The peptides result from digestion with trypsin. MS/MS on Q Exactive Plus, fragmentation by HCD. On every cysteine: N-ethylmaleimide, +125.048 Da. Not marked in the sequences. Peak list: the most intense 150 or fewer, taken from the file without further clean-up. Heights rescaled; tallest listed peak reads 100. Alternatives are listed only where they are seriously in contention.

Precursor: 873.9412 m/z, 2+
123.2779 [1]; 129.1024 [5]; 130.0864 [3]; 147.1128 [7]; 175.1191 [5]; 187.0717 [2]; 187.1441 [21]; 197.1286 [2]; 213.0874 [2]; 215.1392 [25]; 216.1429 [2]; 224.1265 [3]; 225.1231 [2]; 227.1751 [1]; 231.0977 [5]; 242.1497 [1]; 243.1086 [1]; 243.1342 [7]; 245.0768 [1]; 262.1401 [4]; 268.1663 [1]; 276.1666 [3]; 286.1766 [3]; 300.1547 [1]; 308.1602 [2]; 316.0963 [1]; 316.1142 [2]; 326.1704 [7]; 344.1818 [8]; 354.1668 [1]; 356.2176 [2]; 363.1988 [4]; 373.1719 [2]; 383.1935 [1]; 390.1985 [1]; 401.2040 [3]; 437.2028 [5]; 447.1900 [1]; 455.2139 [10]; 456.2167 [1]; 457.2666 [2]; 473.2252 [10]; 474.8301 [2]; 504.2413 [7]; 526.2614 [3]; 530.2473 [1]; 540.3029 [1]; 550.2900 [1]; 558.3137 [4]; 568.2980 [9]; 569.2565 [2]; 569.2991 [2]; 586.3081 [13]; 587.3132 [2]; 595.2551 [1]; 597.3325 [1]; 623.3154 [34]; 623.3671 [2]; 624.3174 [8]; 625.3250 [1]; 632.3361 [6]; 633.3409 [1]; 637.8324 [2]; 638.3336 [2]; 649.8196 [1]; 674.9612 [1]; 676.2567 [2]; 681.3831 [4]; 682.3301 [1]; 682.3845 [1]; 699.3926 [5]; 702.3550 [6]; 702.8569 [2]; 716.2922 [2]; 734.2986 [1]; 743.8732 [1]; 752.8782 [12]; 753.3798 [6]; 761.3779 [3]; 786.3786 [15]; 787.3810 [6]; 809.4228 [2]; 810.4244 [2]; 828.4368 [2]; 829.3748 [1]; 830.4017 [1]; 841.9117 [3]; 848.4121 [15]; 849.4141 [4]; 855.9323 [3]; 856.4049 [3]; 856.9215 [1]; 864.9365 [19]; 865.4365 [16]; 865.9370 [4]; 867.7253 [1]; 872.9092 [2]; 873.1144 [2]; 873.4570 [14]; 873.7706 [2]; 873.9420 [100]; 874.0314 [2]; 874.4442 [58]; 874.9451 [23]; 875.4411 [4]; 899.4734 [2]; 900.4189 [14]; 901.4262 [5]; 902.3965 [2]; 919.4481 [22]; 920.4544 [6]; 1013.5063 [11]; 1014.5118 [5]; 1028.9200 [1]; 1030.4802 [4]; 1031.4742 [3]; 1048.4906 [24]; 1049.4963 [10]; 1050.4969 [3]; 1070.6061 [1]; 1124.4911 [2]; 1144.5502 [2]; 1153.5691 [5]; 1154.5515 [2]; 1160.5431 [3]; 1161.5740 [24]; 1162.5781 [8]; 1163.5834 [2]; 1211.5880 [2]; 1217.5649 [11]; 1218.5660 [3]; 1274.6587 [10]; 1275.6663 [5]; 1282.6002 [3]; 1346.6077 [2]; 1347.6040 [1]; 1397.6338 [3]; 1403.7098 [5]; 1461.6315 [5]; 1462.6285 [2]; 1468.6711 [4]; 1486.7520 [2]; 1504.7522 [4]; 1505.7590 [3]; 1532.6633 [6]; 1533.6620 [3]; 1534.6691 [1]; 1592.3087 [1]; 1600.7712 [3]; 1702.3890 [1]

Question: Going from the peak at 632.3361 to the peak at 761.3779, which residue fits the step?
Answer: The gap is 129.0418, which matches glutamate (E), residue mass 129.0426.

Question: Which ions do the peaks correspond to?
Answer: [(147.1128, "y(1) +K"), (262.1401, "y(2) +D"), (390.1985, "y(3) +Q"), (504.2413, "y(4) +N"), (632.3361, "y(5) +K"), (761.3779, "y(6) +E"), (848.4121, "y(7) +S"), (919.4481, "y(8) +A"), (1048.4906, "y(9) +E"), (1161.5740, "y(10) +L"), (1274.6587, "y(11) +L"), (637.8324, "y(11)^2+"), (1403.7098, "y(12) +E"), (702.3550, "y(12)^2+"), (1504.7522, "y(13) +T"), (752.8782, "y(13)^2+"), (809.4228, "y(14)^2+ +L"), (243.1342, "b(2) +EL"), (344.1818, "b(3) +T"), (473.2252, "b(4) +E"), (586.3081, "b(5) +L"), (699.3926, "b(6) +L"), (828.4368, "b(7) +E"), (899.4734, "b(8) +A"), (1600.7712, "b(14)"), (129.1024, "y(1)-H2O"), (130.0864, "y(1)-NH3"), (373.1719, "y(3)-NH3"), (830.4017, "y(7)-H2O"), (1030.4802, "y(9)-H2O"), (1144.5502, "y(10)-NH3"), (1486.7520, "y(13)-H2O"), (743.8732, "y(13)-H2O^2+"), (225.1231, "b(2)-H2O"), (326.1704, "b(3)-H2O"), (455.2139, "b(4)-H2O"), (568.2980, "b(5)-H2O"), (681.3831, "b(6)-H2O"), (810.4244, "b(7)-H2O"), (215.1392, "a(2)"), (558.3137, "a(5)"), (864.9365, "prec-H2O^2+"), (873.9420, "prec^2+"), (213.0874, "int(TE-H2O)"), (227.1751, "int(LL)"), (231.0977, "int(TE)"), (243.1086, "int(NQ)"), (356.2176, "int(ELL)"), (457.2666, "int(LTEL)"), (216.1429, "a(2) iso1"), (456.2167, "b(4)-H2O iso1"), (569.2991, "b(5)-H2O iso1"), (587.3132, "b(5) iso1"), (633.3409, "y(5) iso1"), (638.3336, "y(11)^2+ iso1"), (682.3845, "b(6)-H2O iso1"), (702.8569, "y(12)^2+ iso1"), (753.3798, "y(13)^2+ iso1"), (849.4141, "y(7) iso1"), (865.4365, "prec-H2O^2+ iso1"), (865.9370, "prec-H2O^2+ iso2"), (874.4442, "prec^2+ iso1"), (874.9451, "prec^2+ iso2"), (875.4411, "prec^2+ iso3"), (920.4544, "y(8) iso1"), (1049.4963, "y(9) iso1"), (1050.4969, "y(9) iso2"), (1162.5781, "y(10) iso1"), (1163.5834, "y(10) iso2"), (1275.6663, "y(11) iso1"), (1505.7590, "y(13) iso1")]

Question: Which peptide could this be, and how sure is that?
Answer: ELTELLEASEKNQDK, probability 99%
Looks chimeric with: TLADEGM(ox)LNYPYSTR (2+, m/z 873.90): y(1) 175.1191, y(2) 276.1666, b(3) 286.1766, y(3) 363.1988, b(4) 401.2040, y(4) 526.2614, b(5) 530.2473, y(5) 623.3154, b(7) 734.2986, y(6) 786.3786, y(7) 900.4189, y(8) 1013.5063, b(10) 1124.4911, y(9) 1160.5431, y(10) 1217.5649, y(11) 1346.6077, y(12) 1461.6315, y(13) 1532.6633